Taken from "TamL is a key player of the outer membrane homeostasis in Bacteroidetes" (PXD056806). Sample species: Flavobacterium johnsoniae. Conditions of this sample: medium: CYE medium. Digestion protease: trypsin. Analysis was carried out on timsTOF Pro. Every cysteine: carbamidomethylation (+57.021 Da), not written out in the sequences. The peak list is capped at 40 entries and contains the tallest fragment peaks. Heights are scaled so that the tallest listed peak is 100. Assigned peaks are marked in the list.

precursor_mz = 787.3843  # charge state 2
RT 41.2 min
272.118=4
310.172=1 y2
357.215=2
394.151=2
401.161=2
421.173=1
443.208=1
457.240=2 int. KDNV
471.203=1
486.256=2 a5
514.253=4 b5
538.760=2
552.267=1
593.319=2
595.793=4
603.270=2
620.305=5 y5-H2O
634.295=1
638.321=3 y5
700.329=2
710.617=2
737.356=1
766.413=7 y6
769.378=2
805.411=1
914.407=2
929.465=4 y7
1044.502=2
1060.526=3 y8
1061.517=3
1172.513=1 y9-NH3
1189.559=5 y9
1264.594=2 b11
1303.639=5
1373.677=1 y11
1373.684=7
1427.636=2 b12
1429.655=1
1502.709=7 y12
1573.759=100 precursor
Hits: {"AEALEMYKDNVYK": "99%"}
Modified residues: none
Formula: C70H108N16O23S
Calculated monoisotopic mass: 1572.7494 Da
Precursor error: +3.0 ppm
Explained intensity: 74%
Bond coverage: 9 of 12
Neutral mass: 1572.754 Da